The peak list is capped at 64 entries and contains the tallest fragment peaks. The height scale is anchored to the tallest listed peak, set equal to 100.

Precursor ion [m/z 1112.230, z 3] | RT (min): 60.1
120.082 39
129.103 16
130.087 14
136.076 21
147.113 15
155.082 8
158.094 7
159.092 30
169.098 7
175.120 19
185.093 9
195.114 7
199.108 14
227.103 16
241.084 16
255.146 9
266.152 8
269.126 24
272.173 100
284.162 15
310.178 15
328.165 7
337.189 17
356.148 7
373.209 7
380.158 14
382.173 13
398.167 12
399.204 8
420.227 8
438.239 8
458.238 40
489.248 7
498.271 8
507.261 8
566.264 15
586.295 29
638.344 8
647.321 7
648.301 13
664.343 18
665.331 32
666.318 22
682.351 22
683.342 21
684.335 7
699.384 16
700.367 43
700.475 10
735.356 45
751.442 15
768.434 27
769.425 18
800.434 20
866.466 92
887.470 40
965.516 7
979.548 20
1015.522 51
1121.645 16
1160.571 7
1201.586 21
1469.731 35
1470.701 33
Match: TTVANNVPPAATSLIDLWPGNGEGASTLQGEPR selected as M+1
Conf.: 75%
Lower-ranked matches: TTVANNVPPAATSLIDLWPGN[+0.9840]GEGASTLQGEPR 10%
Fragment annotation for the leading candidate: y1+ (175.120); y2+ (272.173); y4+ (458.238); y5+ (586.295); y6+ (699.384); y7+ (800.434); y8+ (887.470); y10+ (1015.522); y12+ (1201.586); y15++ (735.356); b4+ (373.209); b7+ (700.367); b10+ (965.516); y1-NH3+ (158.094); y2-NH3+ (255.146); b2-H2O+ (185.093); b3-H2O+ (284.162); b7-H2O+ (682.351); b7-NH3+ (683.342); PG internal (155.082); PA internal (169.098); PP internal (195.114); EP-CO internal (199.108); EP internal (227.103); PPA internal (266.152); PGN internal (269.126); NNV internal (328.165); PPAA internal (337.189); VANN internal (399.204); PPAAT internal (438.239); immonium W (159.092)

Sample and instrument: The biological material was derived from Homo sapiens. Fragmented using HCD.